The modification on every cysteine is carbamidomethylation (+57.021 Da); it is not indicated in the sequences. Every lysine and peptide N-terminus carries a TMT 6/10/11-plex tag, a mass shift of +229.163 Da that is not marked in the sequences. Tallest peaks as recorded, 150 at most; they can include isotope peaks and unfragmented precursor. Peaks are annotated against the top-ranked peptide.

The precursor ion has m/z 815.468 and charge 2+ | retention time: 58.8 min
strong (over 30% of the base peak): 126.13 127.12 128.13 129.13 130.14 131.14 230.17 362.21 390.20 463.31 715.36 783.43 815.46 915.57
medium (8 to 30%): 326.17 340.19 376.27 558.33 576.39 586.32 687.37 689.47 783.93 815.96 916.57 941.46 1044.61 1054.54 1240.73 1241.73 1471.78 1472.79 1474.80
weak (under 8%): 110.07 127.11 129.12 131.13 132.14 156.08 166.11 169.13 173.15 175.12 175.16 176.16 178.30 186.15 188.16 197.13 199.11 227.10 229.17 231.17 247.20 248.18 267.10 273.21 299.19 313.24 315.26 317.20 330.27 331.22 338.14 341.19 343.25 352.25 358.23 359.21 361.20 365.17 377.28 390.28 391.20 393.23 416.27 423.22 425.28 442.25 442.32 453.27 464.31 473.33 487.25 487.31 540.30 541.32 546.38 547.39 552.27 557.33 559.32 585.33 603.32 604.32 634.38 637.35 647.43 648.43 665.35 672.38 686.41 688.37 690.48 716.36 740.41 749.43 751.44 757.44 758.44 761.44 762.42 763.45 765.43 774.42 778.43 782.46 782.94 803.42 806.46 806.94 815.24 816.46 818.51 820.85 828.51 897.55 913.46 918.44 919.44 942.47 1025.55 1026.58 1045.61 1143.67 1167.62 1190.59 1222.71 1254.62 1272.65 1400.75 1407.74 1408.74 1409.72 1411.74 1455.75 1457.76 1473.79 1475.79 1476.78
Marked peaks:
y1 +K: 376.27
y2 +S: 463.31
y3 +I: 576.39
y4 +L: 689.47
y5 +E: 818.51
y6 +P: 915.57
y7 +E: 1044.61
y8 +V: 1143.67
y9 +P: 1240.73
b1 +C: 390.20
b2 +P: 487.25
b3 +V: 586.32
b4 +E: 715.36
b6 +PE: 941.46
b7 +L: 1054.54
b8 +I: 1167.62
y6-H2O: 897.55
y9-H2O: 1222.71
a1: 362.21
a3: 558.33
a4: 687.37
a6: 913.46
prec-H2O²⁺: 806.46
prec-NH3²⁺: 806.94
prec²⁺: 815.46
PV-CO internal: 169.13
PV internal: 197.13
EP-CO internal: 199.11
EP internal: 227.10
PVE internal: 326.17
PEL internal: 340.19
PVEP internal: 423.22
PELI internal: 453.27
PVEPE internal: 552.27
PVEPEL internal: 665.35
tag ion: 230.17
tag reporter: 126.13
tag reporter: 127.12
tag reporter: 128.13
tag reporter: 129.13
tag reporter: 130.14
tag reporter: 131.14
tag reporter+i: 132.14
tag ion+i: 231.17
PEL internal+i: 341.19
y1+i: 377.28
b1+i: 391.20
y2+i: 464.31
a4+i: 688.37
y4+i: 690.48
b4+i: 716.36
prec²⁺+i: 815.96
prec²⁺+2i: 816.46
y6+i: 916.57
b6+i: 942.47
y7+i: 1045.61
y9+i: 1241.73
Sequences that fit:
1. CPVEPELISK (0.99)
Bond coverage: 9 of 9; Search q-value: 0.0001; Protein match: Integrator complex subunit 1 (Ints1, Q6P4S8); Residues: 1536-1545; Organism: Mus musculus; Precursor neutral mass: 1628.921 Da; Stretches of unproven order: none

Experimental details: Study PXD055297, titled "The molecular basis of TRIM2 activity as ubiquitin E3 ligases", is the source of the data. The study's record names Homo sapiens and Mus musculus. Conditions of this sample: method: TMT isobaric labelling, high pH reversed-phase fractionation, nanoLC-MS/MS DDA; fraction: fraction 11. For digestion, trypsin was used. Fragmentation type: HCD.